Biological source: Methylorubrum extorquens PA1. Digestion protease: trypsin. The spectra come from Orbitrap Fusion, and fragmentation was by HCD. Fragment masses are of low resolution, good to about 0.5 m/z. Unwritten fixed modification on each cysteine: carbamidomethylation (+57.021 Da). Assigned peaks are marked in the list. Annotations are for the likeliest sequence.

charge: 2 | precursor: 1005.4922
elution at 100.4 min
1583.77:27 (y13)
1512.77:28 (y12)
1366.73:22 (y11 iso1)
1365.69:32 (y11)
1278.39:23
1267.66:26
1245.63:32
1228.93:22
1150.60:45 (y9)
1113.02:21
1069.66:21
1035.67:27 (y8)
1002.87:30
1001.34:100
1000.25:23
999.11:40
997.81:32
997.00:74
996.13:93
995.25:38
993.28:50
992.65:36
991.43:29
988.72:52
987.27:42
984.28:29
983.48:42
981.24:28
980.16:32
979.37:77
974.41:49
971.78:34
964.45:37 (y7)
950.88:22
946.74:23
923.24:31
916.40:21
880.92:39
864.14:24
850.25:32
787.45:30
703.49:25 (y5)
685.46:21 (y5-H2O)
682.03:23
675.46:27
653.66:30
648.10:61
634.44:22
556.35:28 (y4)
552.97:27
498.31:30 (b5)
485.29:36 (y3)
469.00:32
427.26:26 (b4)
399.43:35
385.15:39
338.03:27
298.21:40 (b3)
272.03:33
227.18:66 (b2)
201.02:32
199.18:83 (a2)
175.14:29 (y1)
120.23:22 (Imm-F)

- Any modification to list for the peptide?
  No modifications to list.

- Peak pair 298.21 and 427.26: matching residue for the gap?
  Spacing 129.05 -> glutamate (E), residue mass 129.04.

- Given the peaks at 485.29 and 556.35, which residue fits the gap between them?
  A residue mass of 71.04, that of alanine (A), matches the observed gap of 71.06.

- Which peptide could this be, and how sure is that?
  ILAEAFSQDANFFAFYR
Confidence: 0.99

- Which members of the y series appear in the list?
  y1, y3, y4, y5, y7, y8, y9, y11, y12 and y13.